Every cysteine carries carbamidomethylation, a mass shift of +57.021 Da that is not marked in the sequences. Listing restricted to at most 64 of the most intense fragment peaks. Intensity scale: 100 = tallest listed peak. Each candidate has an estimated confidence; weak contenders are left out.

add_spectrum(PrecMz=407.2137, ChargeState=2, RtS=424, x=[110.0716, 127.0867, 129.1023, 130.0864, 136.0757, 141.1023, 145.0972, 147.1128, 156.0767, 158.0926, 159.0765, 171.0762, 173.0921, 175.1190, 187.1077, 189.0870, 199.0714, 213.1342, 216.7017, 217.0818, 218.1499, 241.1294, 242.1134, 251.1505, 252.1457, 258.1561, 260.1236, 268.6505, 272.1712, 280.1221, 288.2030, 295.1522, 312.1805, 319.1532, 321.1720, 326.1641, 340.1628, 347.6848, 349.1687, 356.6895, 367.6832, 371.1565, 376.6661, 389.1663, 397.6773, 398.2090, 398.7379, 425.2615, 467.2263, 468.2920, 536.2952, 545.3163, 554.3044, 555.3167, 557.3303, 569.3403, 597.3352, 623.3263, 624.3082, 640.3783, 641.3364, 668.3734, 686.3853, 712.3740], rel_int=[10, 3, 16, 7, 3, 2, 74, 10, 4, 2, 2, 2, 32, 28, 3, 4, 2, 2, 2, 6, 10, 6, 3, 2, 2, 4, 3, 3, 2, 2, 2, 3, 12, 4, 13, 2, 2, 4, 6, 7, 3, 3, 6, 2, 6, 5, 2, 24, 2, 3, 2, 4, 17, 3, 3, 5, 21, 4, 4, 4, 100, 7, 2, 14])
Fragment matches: 110.0716 [immonium H]; 145.0972 [a2]; 158.0926 [y1-NH3]; 159.0765 [AS internal]; 173.0921 [b2]; 175.1190 [y1]; 189.0870 [SE-CO internal]; 199.0714 [SE-H2O internal]; 217.0818 [SE internal]; 242.1134 [b3-H2O]; 251.1505 [IH internal]; 260.1236 [b3]; 268.6505 [y4-H2O++]; 295.1522 [y2-NH3]; 312.1805 [y2]; 321.1720 [y5++]; 347.6848 [y6-H2O++]; 356.6895 [y6++]; 371.1565 [b4-H2O]; 389.1663 [b4]; 398.2090 [precursor-H2O++]; 425.2615 [y3]; 467.2263 [SEIH internal]; 536.2952 [y4-H2O]; 554.3044 [y4]; 623.3263 [y5-H2O]; 624.3082 [y5-NH3]; 641.3364 [y5]; 712.3740 [y6]
Peptide candidates:
* TASEIHR (99%)
Elemental formula: C33H56N12O12; Error: -1.5 ppm; Explained intensity: 70%; Precursor neutral mass: 812.413 Da; Residues the ladder does not order: none

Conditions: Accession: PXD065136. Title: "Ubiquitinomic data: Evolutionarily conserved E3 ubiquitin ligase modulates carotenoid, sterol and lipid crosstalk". The material is from Phaffia rhodozyma. The sample: strain: CBS 6938; material: cells; time: 12 h culture; extract: K-ε-GG ubiquitin remnant peptide enrichment. The protein sample was treated with trypsin for digestion. The mass spectrometer used was Q Exactive HF-X, with HCD as the fragmentation method.